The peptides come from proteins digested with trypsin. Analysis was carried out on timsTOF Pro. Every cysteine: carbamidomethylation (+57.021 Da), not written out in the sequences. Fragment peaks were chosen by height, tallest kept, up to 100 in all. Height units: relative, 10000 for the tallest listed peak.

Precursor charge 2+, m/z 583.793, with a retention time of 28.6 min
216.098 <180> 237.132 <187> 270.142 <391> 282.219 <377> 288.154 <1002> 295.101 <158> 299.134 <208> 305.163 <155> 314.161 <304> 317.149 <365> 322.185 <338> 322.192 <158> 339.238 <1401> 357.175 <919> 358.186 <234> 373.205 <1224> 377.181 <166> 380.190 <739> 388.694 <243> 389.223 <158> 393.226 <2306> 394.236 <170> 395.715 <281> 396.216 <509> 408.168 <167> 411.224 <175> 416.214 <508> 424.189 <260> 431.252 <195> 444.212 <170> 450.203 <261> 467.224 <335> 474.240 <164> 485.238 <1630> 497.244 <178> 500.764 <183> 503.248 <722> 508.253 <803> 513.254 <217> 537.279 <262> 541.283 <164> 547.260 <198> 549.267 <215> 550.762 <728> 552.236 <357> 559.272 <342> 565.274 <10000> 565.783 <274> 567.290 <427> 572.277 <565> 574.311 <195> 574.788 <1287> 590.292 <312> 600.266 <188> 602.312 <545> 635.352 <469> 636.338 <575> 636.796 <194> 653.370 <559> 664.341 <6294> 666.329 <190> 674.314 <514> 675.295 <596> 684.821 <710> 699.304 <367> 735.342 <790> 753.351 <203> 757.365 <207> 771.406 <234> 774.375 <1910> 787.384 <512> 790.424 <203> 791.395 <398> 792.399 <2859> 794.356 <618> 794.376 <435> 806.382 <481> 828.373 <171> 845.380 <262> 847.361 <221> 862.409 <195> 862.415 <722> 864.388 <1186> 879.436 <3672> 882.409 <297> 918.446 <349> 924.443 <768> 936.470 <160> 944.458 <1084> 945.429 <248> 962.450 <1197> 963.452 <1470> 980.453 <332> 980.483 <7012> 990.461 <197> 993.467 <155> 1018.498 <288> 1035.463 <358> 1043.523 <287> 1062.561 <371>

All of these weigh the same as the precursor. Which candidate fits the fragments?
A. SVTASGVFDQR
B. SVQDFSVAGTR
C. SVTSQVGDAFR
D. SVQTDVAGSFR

Selected: C, SVTSQVGDAFR. Looking at matched b and y ions, we get 7 for A, 1 for B, 12 for C and 5 for D.

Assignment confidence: 0.99
Fragment assignments: int. SQ = 216.098 | b3-H2O = 270.142 | b3 = 288.154 | int. TSQ-H2O = 299.134 | y2-NH3 = 305.163 | int. TSQ = 317.149 | y2 = 322.185 | b4-H2O = 357.175 | y3 = 393.226 | int. VTSQ = 416.214 | b5-H2O = 485.238 | b5 = 503.248 | y4 = 508.253 | y5-H2O = 547.260 | y5 = 565.274 | precursor-H2O^2 = 574.788 | b6 = 602.312 | y6 = 664.341 | b8 = 774.375 | y7 = 792.399 | b9-NH3 = 828.373 | y8-NH3 = 862.409 | y8 = 879.436 | y9-NH3 = 963.452 | y9 = 980.483